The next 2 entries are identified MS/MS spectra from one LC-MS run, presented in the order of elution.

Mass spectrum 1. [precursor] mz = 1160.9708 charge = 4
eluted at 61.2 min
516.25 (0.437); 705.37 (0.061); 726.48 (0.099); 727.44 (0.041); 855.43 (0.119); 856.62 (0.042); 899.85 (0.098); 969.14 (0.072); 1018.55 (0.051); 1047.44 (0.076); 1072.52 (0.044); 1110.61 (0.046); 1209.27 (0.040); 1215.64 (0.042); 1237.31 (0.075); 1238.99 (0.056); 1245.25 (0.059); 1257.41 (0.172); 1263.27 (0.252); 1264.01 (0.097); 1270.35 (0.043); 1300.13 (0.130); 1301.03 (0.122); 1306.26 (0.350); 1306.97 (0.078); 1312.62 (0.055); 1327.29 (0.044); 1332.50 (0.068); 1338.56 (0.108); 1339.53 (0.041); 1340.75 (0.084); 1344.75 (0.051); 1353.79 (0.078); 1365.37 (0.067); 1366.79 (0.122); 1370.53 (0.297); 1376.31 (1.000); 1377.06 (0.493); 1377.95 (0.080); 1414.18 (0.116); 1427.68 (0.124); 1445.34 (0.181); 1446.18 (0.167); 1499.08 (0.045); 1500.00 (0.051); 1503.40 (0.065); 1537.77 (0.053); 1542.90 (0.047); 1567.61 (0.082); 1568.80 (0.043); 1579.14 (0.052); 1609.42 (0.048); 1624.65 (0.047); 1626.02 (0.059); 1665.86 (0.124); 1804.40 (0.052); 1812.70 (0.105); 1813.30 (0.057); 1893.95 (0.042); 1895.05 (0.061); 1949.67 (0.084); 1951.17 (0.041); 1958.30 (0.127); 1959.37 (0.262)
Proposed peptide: HLVC[Carbamidomethyl]NGDQDC[Carbamidomethyl]LDGSDEDDC[Carbamidomethyl]EDVRAIDEDC[Carbamidomethyl]SQYEPIPGSQK, very likely, 90%
Modifications: carbamidomethylation on C4, carbamidomethylation on C10, carbamidomethylation on C19 and carbamidomethylation on C29
Elemental formula: C184H282N54O79S4
Calculated monoisotopic mass: 4639.8592 Da
Precursor neutral mass: 4639.854 Da
Annotated peaks: {"516.25": "y5+", "726.48": "y7+", "727.44": "y7+ M+1", "855.43": "y8+", "856.62": "y8+ M+1", "969.14": "y17++", "1018.55": "y9+", "1110.61": "y29+++", "1215.64": "y11-H2O+", "1263.27": "b32+++", "1306.26": "b33+++", "1312.62": "b11+", "1338.56": "b34+++", "1376.31": "b35+++", "1427.68": "b12+", "1445.34": "b25++", "1567.61": "b27++", "1579.14": "y27++", "1624.65": "b28++", "1893.95": "b32++", "1949.67": "b33-H2O++ or b33-NH3++", "1958.30": "b33++"}

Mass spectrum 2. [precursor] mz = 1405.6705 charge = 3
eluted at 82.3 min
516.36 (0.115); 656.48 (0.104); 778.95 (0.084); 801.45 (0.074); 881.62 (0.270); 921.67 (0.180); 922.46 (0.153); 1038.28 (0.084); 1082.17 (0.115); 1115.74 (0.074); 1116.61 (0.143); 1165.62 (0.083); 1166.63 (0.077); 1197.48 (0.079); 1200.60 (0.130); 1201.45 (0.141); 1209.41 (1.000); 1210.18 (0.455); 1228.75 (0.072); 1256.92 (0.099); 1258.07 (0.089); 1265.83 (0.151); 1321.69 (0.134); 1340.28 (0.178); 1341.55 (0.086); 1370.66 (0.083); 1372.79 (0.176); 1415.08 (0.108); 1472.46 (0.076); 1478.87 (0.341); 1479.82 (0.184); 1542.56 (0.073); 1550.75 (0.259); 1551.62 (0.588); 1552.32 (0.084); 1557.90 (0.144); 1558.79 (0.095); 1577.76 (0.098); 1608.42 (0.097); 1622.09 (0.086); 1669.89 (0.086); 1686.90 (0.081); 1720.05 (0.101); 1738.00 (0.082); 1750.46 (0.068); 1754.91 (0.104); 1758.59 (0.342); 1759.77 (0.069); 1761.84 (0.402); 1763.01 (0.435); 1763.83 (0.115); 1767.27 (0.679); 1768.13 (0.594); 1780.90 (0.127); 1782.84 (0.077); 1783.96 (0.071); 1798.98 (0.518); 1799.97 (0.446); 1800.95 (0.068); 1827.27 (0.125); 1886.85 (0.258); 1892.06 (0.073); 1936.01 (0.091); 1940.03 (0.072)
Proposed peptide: TPFVTHPGYDTGNGIQLPGTSGQQPSVGQQMIFEEHGFR, very likely, 90%
Modifications: none
Elemental formula: C186H276N52O59S
Calculated monoisotopic mass: 4213.9916 Da
Precursor neutral mass: 4213.990 Da
Annotated peaks: {"516.36": "y4+", "881.62": "y15++", "921.67": "y7+", "1038.28": "y18++", "1115.74": "b10+", "1165.62": "y9+", "1166.63": "y9+ M+1", "1209.41": "y22++", "1256.92": "y23-H2O++", "1265.83": "y23++", "1370.66": "b13-NH3+", "1415.08": "y26++", "1478.87": "y12+", "1479.82": "y12+ M+1", "1550.75": "y29++", "1557.90": "b15+", "1558.79": "b15+ M+1", "1577.76": "y13+", "1608.42": "y30++", "1761.84": "y15+", "1763.01": "y15+ M+1", "1767.27": "y33++", "1798.98": "b17+", "1799.97": "b17+ M+1"}

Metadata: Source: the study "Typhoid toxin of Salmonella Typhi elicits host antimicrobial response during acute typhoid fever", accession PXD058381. Biological source: Homo sapiens. Plasma proteomics of human participants challenged with wild-type toxigenic or toxin-negative Salmonella Typhi, compared with uninfected baseline samples. The study asks which host proteins are released in response to typhoid toxin during bacteraemia. Sample conditions: material: blood plasma, immunodepleted of 14 abundant proteins. The protein sample was treated with trypsin for digestion. How were the spectra acquired? On LTQ Orbitrap Elite, using CID. Fragments were measured at unit resolution, so match them within 0.5 m/z.